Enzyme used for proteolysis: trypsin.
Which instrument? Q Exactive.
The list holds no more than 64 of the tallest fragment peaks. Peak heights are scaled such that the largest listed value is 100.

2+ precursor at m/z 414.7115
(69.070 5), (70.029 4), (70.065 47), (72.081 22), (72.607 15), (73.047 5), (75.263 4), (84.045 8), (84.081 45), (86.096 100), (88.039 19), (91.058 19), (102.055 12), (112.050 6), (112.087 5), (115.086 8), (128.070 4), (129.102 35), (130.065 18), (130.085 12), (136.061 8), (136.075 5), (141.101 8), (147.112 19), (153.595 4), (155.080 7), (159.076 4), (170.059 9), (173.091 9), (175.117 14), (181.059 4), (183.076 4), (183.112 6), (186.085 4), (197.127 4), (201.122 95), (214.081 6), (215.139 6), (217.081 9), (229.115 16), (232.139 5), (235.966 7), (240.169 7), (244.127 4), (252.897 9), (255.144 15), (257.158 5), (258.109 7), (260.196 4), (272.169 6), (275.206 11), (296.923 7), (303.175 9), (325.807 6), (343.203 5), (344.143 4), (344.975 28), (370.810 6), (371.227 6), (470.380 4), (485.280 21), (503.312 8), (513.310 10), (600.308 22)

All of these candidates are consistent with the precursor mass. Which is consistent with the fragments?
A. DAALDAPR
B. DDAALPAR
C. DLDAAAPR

The answer is DLDAAAPR, option C. Per candidate, the matched b and y ions number 4 for A, 2 for B and 7 for C.

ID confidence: 95%
Matched peaks: P immonium (70.065), L/I immonium (86.096), a(1) (88.039), R-17 immonium (112.087), y(1) (175.117), a(2) (201.122), b(2) (229.115), y(2)-17 (255.144), DAA internal (258.109), y(2) (272.169), y(3) (343.203), b(3) (344.143), y(5) (485.280), y(6) (600.308)